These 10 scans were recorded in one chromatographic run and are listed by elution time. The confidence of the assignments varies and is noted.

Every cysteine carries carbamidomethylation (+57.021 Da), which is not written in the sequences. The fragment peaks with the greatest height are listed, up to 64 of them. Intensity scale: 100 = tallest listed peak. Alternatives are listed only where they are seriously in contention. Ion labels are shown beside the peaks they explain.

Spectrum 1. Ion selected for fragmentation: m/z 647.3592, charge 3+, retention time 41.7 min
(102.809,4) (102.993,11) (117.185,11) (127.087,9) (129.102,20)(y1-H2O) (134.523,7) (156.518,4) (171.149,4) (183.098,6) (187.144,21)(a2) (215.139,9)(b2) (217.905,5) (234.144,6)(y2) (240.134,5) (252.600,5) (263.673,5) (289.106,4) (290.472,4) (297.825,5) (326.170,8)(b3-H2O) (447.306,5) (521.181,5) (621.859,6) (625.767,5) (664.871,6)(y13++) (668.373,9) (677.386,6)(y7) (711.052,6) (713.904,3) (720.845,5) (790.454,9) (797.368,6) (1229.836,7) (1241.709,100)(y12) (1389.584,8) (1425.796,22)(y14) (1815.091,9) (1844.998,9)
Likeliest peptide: ITEK(ac)PSPPEKLGVTSVSK at M+1
How sure: 0.90
Next best: none close
Share of listed intensity explained: 52%; Stretches of unproven order: I1-T2, E3-K4, P7-L11, G12-V16, S17-K18

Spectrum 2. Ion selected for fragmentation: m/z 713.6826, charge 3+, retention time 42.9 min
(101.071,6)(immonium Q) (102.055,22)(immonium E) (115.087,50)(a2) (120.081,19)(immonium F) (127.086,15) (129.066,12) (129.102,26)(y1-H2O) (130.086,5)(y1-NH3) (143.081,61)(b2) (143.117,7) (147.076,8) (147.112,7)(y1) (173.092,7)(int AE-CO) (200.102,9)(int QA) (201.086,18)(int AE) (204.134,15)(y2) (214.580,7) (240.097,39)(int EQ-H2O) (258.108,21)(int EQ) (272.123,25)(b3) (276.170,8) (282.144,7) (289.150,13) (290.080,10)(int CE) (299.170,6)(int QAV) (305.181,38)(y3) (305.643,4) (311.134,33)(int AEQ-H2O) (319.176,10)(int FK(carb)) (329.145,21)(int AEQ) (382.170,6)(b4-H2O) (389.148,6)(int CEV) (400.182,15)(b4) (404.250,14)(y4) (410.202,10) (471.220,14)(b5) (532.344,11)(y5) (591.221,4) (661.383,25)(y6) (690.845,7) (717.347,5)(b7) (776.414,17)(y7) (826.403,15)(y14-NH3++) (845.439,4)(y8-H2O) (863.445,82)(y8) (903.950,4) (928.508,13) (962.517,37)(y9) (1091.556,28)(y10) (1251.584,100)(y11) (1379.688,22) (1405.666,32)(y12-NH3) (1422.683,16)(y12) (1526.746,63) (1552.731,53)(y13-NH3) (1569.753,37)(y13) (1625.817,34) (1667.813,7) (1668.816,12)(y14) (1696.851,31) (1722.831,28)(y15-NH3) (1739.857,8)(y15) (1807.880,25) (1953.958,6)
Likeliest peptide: AAEQAVFK(carb)CEVSDEKVTGK
How sure: 0.90
Next best: none close
Share of listed intensity explained: 77%; Stretches of unproven order: none

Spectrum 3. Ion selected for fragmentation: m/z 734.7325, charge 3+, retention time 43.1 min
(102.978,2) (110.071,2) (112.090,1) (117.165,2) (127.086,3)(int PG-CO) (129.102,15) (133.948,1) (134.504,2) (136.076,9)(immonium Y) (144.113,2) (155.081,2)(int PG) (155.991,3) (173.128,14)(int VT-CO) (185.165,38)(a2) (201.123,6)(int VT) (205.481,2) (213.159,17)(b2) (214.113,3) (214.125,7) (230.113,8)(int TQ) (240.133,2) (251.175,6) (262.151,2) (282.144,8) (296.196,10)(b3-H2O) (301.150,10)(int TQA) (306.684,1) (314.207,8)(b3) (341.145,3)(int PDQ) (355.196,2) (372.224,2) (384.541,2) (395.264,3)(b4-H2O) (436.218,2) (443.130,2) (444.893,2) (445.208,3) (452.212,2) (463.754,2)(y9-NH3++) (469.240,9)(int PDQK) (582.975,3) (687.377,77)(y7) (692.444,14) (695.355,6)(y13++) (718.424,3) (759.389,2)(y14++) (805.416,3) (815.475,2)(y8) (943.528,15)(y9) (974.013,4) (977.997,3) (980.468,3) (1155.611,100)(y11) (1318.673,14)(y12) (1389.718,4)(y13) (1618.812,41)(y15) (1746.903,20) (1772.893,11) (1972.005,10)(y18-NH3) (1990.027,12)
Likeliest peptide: IVTVK(ac)TQAYPDQKPGTSGLR at M+1
How sure: 0.99
Next best: none close
Share of listed intensity explained: 73%; Stretches of unproven order: I1-V2, V4-K5, P10-D11, P14-R20

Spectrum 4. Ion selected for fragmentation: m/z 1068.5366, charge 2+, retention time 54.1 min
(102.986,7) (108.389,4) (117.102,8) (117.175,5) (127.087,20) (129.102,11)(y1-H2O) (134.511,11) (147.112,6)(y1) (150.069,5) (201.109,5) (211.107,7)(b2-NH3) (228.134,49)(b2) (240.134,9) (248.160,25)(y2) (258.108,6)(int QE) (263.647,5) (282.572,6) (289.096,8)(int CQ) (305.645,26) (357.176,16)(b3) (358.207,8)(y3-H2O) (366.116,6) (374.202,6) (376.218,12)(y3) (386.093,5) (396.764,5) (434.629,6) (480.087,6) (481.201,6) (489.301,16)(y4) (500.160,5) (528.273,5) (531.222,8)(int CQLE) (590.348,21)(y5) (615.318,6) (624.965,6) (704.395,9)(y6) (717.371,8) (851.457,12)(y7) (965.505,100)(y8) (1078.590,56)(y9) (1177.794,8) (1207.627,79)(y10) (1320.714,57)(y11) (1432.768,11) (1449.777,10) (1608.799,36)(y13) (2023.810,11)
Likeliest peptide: VQEK(ac)CQLEINFNTLQTK at M+1
How sure: 0.99
Next best: none close
Share of listed intensity explained: 71%; Stretches of unproven order: V1-Q2, C5-Q6

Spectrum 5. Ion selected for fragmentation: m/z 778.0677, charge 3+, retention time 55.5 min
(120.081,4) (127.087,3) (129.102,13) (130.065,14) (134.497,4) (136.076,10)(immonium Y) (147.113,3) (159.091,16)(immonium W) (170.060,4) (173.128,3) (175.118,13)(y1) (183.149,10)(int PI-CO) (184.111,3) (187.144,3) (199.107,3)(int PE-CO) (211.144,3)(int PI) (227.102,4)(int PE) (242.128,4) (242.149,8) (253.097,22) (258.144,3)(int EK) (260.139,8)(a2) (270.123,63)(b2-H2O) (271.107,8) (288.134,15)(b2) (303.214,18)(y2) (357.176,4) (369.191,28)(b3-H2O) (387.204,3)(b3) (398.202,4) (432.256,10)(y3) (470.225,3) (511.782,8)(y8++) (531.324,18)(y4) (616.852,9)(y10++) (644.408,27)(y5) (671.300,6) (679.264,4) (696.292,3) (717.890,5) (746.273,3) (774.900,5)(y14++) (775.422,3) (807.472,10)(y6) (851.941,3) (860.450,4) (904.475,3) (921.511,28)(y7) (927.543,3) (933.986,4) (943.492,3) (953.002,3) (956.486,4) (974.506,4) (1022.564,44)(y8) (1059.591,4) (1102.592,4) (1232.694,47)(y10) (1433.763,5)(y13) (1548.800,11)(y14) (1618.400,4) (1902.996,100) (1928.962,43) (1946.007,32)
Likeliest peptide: WTVPEK(ac)DGGSPITNYIVEKR at M+1
How sure: 0.99
Next best: none close
Share of listed intensity explained: 55%; Stretches of unproven order: W1-T2, P4-K6, G8-S10, P11-I12

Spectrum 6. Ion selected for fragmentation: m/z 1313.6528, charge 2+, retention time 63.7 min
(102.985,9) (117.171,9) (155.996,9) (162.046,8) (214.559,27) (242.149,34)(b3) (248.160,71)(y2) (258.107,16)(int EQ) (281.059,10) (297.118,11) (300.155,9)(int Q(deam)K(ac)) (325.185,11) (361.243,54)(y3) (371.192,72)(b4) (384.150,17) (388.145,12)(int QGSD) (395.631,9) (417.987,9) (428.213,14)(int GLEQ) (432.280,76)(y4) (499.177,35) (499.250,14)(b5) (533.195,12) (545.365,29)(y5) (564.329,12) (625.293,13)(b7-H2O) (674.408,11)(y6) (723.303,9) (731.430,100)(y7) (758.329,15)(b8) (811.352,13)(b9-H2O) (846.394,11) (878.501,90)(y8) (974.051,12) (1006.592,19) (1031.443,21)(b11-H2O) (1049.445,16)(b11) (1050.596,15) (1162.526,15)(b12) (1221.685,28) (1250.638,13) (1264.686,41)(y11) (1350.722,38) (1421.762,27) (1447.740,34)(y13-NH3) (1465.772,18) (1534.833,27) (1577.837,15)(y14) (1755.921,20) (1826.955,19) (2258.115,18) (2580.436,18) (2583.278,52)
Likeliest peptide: AGLEQGSDAGYLAESQ(deam)K(ac)FGELALTK
How sure: 0.80
Next best: AGLEQGSDAGYLAESQK(ac)FGELALTK at M+1 - 0.05
The 1 Da shift has two readings: isotope or deamidation.

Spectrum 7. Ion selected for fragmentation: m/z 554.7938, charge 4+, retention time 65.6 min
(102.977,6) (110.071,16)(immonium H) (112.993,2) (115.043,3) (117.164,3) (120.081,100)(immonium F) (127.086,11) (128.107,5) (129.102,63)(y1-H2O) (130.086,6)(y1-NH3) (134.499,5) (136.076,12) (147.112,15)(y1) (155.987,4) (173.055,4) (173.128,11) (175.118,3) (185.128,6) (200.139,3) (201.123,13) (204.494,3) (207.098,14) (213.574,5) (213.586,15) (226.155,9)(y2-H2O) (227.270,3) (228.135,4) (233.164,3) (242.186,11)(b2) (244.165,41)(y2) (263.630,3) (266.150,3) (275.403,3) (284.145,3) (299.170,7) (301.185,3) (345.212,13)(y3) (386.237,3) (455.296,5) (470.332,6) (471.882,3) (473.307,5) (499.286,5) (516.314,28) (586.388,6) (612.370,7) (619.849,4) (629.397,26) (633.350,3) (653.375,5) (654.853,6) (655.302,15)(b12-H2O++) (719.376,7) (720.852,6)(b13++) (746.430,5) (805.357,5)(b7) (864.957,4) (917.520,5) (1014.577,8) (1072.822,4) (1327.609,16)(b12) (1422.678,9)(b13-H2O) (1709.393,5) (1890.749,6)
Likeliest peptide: LKGEMMDLQHGSLFLK(ac)TPK at M+1
How sure: 0.80
Next best: LK(ac)GEMMDLQHGSLFLKTPK at M+1 - 0.05
The doubt is over which residue is modified.

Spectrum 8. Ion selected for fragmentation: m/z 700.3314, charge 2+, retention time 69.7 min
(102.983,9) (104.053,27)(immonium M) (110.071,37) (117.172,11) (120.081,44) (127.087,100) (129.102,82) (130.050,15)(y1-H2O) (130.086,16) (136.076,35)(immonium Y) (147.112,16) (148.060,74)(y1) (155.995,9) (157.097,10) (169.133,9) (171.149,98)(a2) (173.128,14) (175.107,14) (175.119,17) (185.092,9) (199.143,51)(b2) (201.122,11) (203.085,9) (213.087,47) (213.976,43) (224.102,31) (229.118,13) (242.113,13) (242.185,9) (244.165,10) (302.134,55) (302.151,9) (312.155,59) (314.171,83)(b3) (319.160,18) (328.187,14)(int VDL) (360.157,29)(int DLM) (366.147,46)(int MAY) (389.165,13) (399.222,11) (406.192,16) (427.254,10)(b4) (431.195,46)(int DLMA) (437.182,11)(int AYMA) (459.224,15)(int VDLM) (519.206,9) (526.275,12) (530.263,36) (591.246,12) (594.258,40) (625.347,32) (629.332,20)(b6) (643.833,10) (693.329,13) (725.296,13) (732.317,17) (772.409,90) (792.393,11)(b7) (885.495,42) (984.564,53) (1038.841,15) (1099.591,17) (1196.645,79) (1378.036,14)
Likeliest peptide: VVDLMAYMASK(ac)E at M+1
How sure: 0.99
Next best: none close
Share of listed intensity explained: 32%; Stretches of unproven order: M5-A6, M8-K11

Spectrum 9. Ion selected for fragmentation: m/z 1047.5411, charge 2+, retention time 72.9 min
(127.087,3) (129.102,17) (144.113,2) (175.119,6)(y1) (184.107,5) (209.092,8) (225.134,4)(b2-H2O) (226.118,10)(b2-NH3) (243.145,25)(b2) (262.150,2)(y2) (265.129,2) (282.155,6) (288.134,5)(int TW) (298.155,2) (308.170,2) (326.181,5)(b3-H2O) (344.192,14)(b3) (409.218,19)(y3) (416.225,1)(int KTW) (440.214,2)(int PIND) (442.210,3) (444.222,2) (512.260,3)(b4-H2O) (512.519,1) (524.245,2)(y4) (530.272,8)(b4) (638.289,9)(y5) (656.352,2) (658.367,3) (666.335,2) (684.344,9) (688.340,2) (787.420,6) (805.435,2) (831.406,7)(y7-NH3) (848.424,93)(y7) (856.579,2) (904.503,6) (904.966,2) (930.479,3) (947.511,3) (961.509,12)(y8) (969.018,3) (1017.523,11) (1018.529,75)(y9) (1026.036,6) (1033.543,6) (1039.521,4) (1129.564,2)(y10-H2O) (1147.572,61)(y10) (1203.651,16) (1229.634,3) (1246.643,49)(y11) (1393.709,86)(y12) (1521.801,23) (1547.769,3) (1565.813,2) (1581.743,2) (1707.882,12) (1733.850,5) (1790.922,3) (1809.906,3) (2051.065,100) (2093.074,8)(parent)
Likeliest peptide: NKTWK(ac)FVEGLPINDFSR at M+1
How sure: 0.99
Next best: none close
Share of listed intensity explained: 63%; Stretches of unproven order: N1-K2, P11-I12

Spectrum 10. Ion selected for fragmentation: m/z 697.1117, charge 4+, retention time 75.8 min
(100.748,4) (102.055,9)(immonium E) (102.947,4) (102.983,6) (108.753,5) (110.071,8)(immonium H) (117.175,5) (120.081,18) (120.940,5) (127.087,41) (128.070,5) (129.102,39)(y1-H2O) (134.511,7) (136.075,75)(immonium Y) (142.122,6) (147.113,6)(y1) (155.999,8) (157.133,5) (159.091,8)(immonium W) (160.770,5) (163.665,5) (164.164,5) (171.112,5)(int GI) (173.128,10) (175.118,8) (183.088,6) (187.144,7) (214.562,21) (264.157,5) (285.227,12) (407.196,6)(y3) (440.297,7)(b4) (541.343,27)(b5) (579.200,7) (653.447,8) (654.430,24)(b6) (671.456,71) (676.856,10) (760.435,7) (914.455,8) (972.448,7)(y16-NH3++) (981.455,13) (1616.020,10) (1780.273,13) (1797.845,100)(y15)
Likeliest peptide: RGILTLK(ac)YPIEHGIITNWDDMEK at M+1
How sure: 0.50
Next best: RGILTLK(ac)YPIEHGIITN(deam)WDDMEK - 0.35; another sequence or form - 0.15
The 1 Da shift has two readings: isotope or deamidation.

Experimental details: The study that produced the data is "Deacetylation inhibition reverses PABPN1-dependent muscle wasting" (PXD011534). The sample material stems from Mus musculus. The study asks how reduced PABPN1 levels cause muscle wasting by comparing proteome and acetylome of mouse muscles expressing shRNA against PABPN1 with control muscles. Acetylated peptides were enriched with anti-acetyl-lysine beads and analysed alongside total proteomes. Muscle protein reduced (DTT), alkylated (IAA), trypsin-digested; acetyl-lysine peptides enriched with PTMScan immunoaffinity beads, C18 cleanup; one-hour gradient on Q Exactive HF, technical duplicates. The sample: genotype: PABPN1 knockdown (shRNA); extract: acetyl-lysine peptide enrichment. Proteins were digested with trypsin.